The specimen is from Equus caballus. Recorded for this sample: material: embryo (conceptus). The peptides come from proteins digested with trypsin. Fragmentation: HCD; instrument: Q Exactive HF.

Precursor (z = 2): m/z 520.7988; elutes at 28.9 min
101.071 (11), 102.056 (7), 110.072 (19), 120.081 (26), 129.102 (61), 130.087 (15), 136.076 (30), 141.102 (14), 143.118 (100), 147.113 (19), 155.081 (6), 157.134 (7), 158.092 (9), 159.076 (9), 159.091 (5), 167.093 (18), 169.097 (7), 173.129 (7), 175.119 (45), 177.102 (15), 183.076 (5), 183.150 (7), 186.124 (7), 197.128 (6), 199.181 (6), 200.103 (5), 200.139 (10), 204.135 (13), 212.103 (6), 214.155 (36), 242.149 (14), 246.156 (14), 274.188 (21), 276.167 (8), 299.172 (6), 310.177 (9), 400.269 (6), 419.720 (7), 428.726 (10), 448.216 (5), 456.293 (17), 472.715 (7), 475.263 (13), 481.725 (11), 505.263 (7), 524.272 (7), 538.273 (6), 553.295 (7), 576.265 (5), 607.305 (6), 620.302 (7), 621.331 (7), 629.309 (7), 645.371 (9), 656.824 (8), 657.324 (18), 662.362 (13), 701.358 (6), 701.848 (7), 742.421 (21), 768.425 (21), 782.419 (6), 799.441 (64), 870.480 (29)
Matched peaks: y1 +R (175.119), y2 +V (274.188), y5 +GSG (475.263), y7 +GL (645.371), y8 +P (742.421), y9 +G (799.441), y10 +A (870.480), b2 +(+57.02)-IA (242.149), b3 +G (299.172), y1-NH3 (158.092), y9-NH3 (782.419), a1 (143.118), a2 (214.155), int(GPG) (212.103)
Peptide call: (+57.02)-IAGPGLGSGVR
Chance of being right: 80%
Next best: something unlisted [20%]
Neutral mass: 1039.583 Da